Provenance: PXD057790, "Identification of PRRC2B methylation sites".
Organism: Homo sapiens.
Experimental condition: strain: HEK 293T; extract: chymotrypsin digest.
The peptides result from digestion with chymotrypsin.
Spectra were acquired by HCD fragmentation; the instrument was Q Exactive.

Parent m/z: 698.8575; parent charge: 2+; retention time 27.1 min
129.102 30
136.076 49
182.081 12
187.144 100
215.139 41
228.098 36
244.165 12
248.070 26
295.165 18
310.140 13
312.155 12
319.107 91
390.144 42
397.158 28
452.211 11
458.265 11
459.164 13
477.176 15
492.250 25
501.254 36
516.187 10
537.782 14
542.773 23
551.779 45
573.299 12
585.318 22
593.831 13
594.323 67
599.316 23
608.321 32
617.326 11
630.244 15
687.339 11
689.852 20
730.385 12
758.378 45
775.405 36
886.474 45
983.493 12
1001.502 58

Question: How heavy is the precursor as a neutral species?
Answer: Evaluating 2 × (m/z − 1.00728) gives 1395.700 Da.

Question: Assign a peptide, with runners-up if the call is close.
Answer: TISRDNAKN(deam)TLY
Confidence: 0.99

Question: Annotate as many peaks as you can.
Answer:
Y immonium: 136.076
y1: 182.081
a2: 187.144
b2: 215.139
y2: 295.165
b9-H2O²⁺: 492.250
b9²⁺: 501.254
b10-H2O²⁺: 542.773
b10²⁺: 551.779
b5: 573.299
b11-H2O²⁺: 599.316
b11²⁺: 608.321
b6: 687.339
parent-H2O²⁺: 689.852
a7: 730.385
b7: 758.378
b8: 886.474
b9-H2O: 983.493
b9: 1001.502

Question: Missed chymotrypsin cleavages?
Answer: After L11; 1 in total.

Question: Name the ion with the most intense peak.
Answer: Assignment for m/z 187.144: a2, i.e. the first 2 residues (TI), charge 1+, minus CO.

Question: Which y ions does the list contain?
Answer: y1 and y2.

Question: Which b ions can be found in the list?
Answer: b2, b5, b6, b7, b8, b9, b10 and b11.